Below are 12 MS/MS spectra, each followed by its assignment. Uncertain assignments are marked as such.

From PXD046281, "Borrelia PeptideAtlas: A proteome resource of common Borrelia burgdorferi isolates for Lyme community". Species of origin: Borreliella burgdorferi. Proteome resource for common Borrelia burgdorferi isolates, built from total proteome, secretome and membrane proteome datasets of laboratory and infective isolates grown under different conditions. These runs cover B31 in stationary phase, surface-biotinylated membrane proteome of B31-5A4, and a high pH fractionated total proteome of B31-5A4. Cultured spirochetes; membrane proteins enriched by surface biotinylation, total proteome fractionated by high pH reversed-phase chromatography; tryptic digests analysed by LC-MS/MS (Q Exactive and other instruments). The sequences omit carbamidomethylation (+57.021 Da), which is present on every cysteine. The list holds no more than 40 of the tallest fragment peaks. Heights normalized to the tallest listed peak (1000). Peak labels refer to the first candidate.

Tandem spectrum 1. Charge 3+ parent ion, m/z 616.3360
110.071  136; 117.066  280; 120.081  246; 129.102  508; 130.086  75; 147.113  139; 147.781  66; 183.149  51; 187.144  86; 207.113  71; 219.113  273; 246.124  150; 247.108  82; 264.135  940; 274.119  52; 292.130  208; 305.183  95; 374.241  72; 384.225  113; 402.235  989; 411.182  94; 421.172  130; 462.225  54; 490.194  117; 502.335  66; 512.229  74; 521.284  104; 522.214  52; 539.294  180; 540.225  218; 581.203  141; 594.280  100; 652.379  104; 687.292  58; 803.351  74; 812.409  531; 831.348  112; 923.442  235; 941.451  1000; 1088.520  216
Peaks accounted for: -
Assignment: no peptide assigned
Neutral mass: 1845.986 Da

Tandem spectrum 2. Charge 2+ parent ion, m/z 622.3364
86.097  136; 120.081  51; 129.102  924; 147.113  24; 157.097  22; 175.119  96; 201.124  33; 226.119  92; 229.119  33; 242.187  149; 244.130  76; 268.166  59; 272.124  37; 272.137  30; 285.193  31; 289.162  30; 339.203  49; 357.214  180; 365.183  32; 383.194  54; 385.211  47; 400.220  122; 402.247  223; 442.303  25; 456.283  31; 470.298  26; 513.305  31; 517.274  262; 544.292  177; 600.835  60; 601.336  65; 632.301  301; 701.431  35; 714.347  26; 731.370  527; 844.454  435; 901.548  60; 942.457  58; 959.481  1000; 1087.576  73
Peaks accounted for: y1 +R 175.12, y2 +N 289.16, y3 +L 402.25, y4 +D 517.27, y5 +D 632.30, y6 +V 731.37, y7 +I 844.45, y8 +D 959.48, y9 +K 1087.58, y9(2+) 544.29, y2-NH3 272.14, y6-NH3 714.35, y8-NH3 942.46, internal-DI-CO 201.12, internal-DI 229.12, internal-KD 244.13, internal-KDI 357.21, internal-KDIV 456.28, Imm-L/I 86.10
Assignment: (ac)-LKDIVDDLNR as its M+1 isotope
Probability: 0.90
PTMs: acetylation on the N-terminus | Matched intensity: 65% | Neutral mass: 1242.658 Da (M+1 peak) | Order not shown by the fragments: none

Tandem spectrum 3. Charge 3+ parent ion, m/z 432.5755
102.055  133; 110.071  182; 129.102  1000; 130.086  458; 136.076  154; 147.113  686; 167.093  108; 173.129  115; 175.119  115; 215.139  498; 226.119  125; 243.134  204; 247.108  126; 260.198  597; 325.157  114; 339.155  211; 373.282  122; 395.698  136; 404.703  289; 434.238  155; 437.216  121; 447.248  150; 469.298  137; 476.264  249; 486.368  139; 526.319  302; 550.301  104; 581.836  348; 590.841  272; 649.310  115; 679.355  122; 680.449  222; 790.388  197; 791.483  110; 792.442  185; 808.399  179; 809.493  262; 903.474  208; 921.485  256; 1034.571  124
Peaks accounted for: -
Assignment: no peptide assigned
Neutral mass: 1294.705 Da

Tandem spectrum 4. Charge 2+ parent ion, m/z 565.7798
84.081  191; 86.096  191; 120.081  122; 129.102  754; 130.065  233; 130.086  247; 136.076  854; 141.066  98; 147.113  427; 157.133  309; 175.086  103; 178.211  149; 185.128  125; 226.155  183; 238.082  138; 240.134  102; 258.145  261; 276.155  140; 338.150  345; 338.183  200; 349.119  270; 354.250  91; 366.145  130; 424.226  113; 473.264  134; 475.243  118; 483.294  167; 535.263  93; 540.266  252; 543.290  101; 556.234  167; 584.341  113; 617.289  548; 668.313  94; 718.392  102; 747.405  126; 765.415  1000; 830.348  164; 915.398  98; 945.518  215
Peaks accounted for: -
Assignment: unidentified
Neutral mass: 1129.545 Da

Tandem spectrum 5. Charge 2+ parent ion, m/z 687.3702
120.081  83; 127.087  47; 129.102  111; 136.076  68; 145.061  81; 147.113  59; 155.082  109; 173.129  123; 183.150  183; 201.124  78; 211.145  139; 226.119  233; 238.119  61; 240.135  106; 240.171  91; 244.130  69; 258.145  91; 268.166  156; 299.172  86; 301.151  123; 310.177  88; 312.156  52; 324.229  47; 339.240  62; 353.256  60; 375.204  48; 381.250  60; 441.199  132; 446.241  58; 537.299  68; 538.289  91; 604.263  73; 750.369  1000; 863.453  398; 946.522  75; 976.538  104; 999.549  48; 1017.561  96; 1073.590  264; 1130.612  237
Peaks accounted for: y1 +K 147.11, y2 +Y 310.18, y4 +VE 538.29, y6 +PD 750.37, y7 +L 863.45, y8 +I 976.54, y9 +P 1073.59, y9(2+) 537.30, y10 +G 1130.61, y1-H2O 129.10, internal-GP-CO 127.09, internal-GP 155.08, internal-PI-CO 183.15, internal-PI 211.15, internal-GPI 268.17, internal-PDV 312.16, internal-PIL 324.23, internal-GPIL 381.25, internal-PDVE 441.20, internal-PDVEY 604.26, Imm-Y 136.08
Assignment: (ac)-TVGPILPDVEYK as its M+1 isotope
Probability: 0.90
PTMs: acetylation on the N-terminus | Matched intensity: 68% | Neutral mass: 1372.726 Da (M+1 peak) | Order not shown by the fragments: T1-V2, P7-D8, V9-E10

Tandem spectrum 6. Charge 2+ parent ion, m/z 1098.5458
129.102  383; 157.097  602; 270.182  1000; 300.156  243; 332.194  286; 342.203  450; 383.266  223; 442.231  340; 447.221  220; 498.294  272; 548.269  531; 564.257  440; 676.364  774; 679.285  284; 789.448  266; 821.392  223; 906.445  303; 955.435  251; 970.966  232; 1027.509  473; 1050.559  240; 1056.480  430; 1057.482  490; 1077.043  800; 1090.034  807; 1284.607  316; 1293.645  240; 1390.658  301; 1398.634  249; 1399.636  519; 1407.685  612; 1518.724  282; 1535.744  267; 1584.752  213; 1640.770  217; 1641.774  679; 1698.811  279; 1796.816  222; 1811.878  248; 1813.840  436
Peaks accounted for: y3 +NAK 332.19, y4 +D 447.22, y5 +T 548.27, y6 +K 676.36, y7 +I 789.45, y9 +NF 1050.56, y11 +NE 1293.65, y12 +N 1407.69, y13 +Q 1535.74, y14 +Y 1698.81, y15 +D 1813.84, y1-H2O 129.10, y12-NH3 1390.66, y13-NH3 1518.72, y15-NH3 1796.82, internal-LLD 342.20
Assignment: (ac)-LLLDYQNNENFIKTDNAK as its M+1 isotope
Probability: 0.90
PTMs: acetylation on the N-terminus | Matched intensity: 37% | Neutral mass: 2195.077 Da (M+1 peak) | Order not shown by the fragments: L1-L3, N8-E9, N10-F11, N16-K18

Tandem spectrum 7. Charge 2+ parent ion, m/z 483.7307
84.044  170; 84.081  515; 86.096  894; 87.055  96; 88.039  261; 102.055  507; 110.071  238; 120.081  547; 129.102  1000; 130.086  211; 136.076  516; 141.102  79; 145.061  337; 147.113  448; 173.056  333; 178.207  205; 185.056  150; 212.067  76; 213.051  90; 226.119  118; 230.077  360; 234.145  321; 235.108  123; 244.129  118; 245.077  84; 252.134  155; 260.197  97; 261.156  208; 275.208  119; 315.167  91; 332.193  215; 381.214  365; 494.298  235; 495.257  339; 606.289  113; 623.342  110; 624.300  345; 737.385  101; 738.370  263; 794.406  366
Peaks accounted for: y1 +K 147.11, y2 +N 261.16, y3 +A 332.19, y4 +Y 495.26, y5 +E 624.30, y6 +L 737.39, y7 +G 794.41, y1-H2O 129.10, y1-NH3 130.09, y2-NH3 244.13, y3-NH3 315.17, y5-H2O 606.29, Imm-E-H2O 84.04, Imm-K-NH3 84.08, Imm-L/I 86.10, Imm-N 87.06, Imm-E 102.06, Imm-Y 136.08
Assignment: (ac)-EGLEYANK as its M+1 isotope
Probability: 0.90
PTMs: acetylation on the N-terminus | Matched intensity: 57% | Neutral mass: 965.447 Da (M+1 peak) | Order not shown by the fragments: none

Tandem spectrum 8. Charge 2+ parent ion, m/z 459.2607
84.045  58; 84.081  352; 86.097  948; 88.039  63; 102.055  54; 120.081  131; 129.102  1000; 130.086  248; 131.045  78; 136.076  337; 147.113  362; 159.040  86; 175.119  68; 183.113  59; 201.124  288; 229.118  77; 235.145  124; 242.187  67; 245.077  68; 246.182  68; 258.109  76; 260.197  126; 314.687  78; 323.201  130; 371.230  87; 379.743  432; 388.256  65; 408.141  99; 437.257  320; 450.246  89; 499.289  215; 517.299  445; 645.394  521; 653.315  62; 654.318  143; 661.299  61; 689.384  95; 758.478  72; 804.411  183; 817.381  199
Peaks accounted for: -
Assignment: none found
Neutral mass: 916.507 Da

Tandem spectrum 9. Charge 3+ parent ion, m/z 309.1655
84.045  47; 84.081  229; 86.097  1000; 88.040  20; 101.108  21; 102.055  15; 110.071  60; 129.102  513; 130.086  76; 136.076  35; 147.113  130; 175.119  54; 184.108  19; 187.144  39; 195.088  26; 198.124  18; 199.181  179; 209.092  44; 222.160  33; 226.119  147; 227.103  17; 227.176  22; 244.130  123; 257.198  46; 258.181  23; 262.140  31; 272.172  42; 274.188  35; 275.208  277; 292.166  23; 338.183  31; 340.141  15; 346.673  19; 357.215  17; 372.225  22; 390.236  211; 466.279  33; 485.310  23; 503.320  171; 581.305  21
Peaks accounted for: -
Assignment: unassigned
Neutral mass: 924.475 Da

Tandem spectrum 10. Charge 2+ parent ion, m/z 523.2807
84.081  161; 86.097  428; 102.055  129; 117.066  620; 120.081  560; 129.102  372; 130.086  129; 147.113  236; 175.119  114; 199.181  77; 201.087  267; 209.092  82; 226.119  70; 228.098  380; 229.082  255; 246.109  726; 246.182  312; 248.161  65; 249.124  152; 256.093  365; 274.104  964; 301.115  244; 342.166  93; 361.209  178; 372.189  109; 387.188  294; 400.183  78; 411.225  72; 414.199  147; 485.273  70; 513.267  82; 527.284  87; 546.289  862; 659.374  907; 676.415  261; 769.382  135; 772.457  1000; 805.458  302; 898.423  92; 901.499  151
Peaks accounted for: y1 +R 175.12, y4 +IEE 546.29, y5 +L 659.37, y6 +L 772.46, y7 +E 901.50, Imm-L/I 86.10, Imm-E 102.06
Assignment: (ac)-TELLIEER as its M+1 isotope
Probability: 0.99
PTMs: acetylation on the N-terminus | Matched intensity: 31% | Neutral mass: 1044.547 Da (M+1 peak) | Order not shown by the fragments: I5-E7

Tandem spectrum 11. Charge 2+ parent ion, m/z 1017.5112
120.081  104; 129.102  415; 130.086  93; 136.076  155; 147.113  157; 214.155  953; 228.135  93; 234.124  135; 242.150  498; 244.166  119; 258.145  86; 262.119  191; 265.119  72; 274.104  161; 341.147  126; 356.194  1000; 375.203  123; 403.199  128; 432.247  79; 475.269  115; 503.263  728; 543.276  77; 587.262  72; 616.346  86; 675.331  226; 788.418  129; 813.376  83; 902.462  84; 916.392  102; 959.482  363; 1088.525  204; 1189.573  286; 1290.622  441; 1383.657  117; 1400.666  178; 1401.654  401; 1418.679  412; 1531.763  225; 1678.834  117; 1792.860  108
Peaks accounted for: -
Assignment: unassigned
Neutral mass: 2033.008 Da

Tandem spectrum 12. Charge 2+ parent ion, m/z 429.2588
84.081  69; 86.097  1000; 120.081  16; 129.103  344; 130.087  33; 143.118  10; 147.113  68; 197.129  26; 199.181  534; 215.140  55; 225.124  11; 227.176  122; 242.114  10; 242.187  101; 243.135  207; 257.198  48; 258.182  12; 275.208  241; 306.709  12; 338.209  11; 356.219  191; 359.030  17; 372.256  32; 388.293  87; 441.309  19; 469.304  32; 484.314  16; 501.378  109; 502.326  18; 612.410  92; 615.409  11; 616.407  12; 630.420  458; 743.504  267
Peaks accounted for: y1 +K 147.11, y2 +K 275.21, y3 +I 388.29, y1-H2O 129.10, y1-NH3 130.09, y2-H2O 257.20, y2-NH3 258.18, internal-IK 242.19, Imm-K-NH3 84.08, Imm-L/I 86.10
Assignment: (pyro)-ENKNIKK as its M+2 isotope
Probability: 0.99
PTMs: cyclisation to pyroglutamate on the N-terminus | Matched intensity: 47% | Neutral mass: 856.503 Da (M+2 peak) | Order not shown by the fragments: E1-N4